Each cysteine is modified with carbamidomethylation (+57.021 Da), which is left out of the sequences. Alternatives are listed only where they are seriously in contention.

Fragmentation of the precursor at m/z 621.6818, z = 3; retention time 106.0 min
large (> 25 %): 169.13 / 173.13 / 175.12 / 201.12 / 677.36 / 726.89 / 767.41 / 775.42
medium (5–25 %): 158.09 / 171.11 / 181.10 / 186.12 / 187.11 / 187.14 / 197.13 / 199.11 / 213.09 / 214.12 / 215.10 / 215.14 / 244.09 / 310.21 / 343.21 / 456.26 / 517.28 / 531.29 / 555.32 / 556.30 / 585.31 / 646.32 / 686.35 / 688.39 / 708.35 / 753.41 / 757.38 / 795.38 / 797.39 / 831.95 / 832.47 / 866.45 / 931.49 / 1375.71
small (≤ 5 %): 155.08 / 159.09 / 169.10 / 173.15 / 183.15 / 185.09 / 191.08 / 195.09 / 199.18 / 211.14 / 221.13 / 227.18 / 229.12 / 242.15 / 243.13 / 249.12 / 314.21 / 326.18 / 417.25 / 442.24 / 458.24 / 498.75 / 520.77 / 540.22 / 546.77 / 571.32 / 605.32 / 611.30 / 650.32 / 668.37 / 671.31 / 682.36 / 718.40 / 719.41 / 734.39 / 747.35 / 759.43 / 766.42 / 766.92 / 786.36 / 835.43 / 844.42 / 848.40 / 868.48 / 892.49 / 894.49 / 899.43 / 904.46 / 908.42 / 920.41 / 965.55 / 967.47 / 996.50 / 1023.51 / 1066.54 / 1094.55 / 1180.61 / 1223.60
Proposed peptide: SLLPVLEAEGLRPTPDR
Estimated confidence: near certain
Alternatives: none
Formula: C82H139N23O26; Theoretical neutral mass: 1862.0262 Da; Matched intensity: 60%; Bonds covered: 10 of 16; Observed mass: 1862.024 Da
Annotation:
m/z 175.12: y1
m/z 585.31: y5
m/z 456.26: y8(2+)
m/z 520.77: y9(2+)
m/z 556.30: y10(2+)
m/z 677.36: y12(2+)
m/z 726.89: y13(2+)
m/z 775.42: y14(2+)
m/z 517.28: y14(3+)
m/z 831.95: y15(2+)
m/z 201.12: b2
m/z 314.21: b3
m/z 688.39: b13(2+)
m/z 158.09: y1-17
m/z 894.49: y8-17
m/z 1023.51: y9-17
m/z 1094.55: y10-17
m/z 1223.60: y11-17
m/z 766.42: y14-18(2+)
m/z 766.92: y14-17(2+)
m/z 173.13: a2
m/z 169.13: int. PV-28
m/z 171.11: int. GL
m/z 181.10: int. PT-18
m/z 183.15: int. LP-28
m/z 185.09: int. PD-28
m/z 197.13: int. PV
m/z 199.11: int. PT
m/z 199.18: int. LL-28
m/z 211.14: int. LP
m/z 213.09: int. PD
m/z 215.14: int. LE-28
m/z 227.18: int. LL
m/z 243.13: int. LE
m/z 310.21: int. LPV
Likely also present: RVEGLPDVPTFGEM(ox)GLK, charge 3, m/z 620.99; its peaks: b4 442.24, b5 555.32, y6 650.32, b7 767.41, y7 797.39

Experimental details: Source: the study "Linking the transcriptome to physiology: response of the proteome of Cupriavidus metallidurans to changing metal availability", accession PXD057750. The sample material stems from Cupriavidus metallidurans CH34. Digestion protease: trypsin. Spectra from Orbitrap Exploris 480, fragmentation method HCD.